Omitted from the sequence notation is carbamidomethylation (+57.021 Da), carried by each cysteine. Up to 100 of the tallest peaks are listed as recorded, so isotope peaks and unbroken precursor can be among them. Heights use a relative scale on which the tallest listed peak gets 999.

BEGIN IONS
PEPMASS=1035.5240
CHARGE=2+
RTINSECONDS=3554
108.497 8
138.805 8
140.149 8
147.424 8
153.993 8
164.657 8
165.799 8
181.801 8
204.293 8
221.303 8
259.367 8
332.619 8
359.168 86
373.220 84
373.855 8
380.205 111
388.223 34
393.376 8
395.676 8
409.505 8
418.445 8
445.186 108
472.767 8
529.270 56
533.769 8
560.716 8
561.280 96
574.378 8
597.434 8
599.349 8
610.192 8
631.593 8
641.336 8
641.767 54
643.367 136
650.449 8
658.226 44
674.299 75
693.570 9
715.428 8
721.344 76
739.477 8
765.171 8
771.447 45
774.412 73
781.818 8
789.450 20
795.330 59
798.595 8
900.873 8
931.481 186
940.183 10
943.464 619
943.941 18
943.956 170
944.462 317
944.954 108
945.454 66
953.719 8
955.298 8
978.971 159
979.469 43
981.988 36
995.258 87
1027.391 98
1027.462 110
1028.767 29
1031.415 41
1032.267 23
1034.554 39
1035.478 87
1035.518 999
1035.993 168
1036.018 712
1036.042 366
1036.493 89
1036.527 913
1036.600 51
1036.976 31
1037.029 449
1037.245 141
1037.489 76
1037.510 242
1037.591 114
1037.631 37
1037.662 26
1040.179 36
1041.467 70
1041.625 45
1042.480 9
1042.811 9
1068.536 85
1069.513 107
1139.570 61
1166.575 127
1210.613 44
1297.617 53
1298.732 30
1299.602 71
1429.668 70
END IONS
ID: IAPNFVMSAAHCVANVNVR
How sure: 0.99
Mods: only the fixed ones
Formula: C89H144N28O25S2
Bonds covered: 8 of 18
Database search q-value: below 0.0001
Source protein: Neutrophil elastase (ELANE, P08246)
Location: 60-78
Protein's organism: Homo sapiens
Measured neutral mass: 2069.033 Da
Stretches of unproven order: P3-S8, V13-V16, N17-R19
Peak identities: y_3 388.22 | int CVAN 445.19 | b_11-H2O^2 561.28 | y_7 771.45 | b_9 931.48 | y_17^2 943.46 | y_18^2 978.97 | y_18^2 M+1 979.47 | prec^2 1035.52 | prec^2 M+1 1036.02 | prec^2 M+2 1036.53 | prec^2 M+3 1037.03 | y_9 1068.54 | b_11 1139.57 | y_11 1210.61 | b_12 1299.60

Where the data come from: Species: Homo sapiens. Sample conditions: material: esophagogastric junction tissue. Digestion was done with trypsin. Instrument for these spectra: autoflex.